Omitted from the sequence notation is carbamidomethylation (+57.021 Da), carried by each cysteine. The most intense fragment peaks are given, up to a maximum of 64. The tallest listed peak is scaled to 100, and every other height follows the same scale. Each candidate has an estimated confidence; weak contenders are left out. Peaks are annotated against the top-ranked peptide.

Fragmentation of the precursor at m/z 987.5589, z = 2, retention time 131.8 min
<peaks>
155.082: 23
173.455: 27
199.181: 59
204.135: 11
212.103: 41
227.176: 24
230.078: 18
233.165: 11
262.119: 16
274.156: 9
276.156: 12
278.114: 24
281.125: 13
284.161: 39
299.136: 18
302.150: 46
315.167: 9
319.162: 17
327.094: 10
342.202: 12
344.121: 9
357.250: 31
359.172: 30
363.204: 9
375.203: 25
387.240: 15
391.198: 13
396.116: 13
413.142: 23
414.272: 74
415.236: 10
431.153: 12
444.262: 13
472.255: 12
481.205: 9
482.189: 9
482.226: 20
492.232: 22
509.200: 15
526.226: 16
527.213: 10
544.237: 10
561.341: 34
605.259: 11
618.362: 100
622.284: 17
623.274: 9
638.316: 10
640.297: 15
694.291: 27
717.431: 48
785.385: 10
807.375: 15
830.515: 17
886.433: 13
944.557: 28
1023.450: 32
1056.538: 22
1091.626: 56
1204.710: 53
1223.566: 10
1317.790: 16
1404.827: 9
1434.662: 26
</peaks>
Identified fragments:
- 618.362: y6
- 414.272: y4
- 199.181: a2
- 1091.626: y10
- 1204.710: y11
- 717.431: y7
- 302.150: internal FGP
- 561.341: y5
- 357.250: y3
- 359.172: internal GFGP
- 944.557: y9
- 375.203: internal IFN
- 227.176: b2
- 155.082: internal GP
- 230.078: internal DN
- 830.515: y8
- 1317.790: y12
- 262.119: internal FN
- 640.297: b6-NH3
- 342.202: b3
- 431.153: internal DNNS
- 415.236: internal FGPL
- 1404.827: y13
- 315.167: internal NSI
- 344.121: internal DNN
Peptide: LIDNNSIIFNIVGFGPLK
Match probability: 99%
Also possible: nothing close
PTMs: none
Elemental formula: C93H148N22O25
Theoretical neutral mass: 1973.0986 Da
Share of listed intensity explained: 55%
Bond coverage: 13 of 17
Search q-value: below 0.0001
Protein's organism: Fusobacterium nucleatum

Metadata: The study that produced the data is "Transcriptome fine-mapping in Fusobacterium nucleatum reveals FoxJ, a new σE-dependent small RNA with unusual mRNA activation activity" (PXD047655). The sample derives from Fusobacterium nucleatum subsp. nucleatum ATCC 23726. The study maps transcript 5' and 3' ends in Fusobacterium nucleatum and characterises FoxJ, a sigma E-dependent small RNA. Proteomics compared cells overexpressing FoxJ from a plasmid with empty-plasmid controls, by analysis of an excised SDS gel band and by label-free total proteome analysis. Conditions of this sample: strain: ATCC 23726; material: cells; genome: NZ_CP028109.1. The protease used was trypsin. Measured on Orbitrap Fusion (HCD).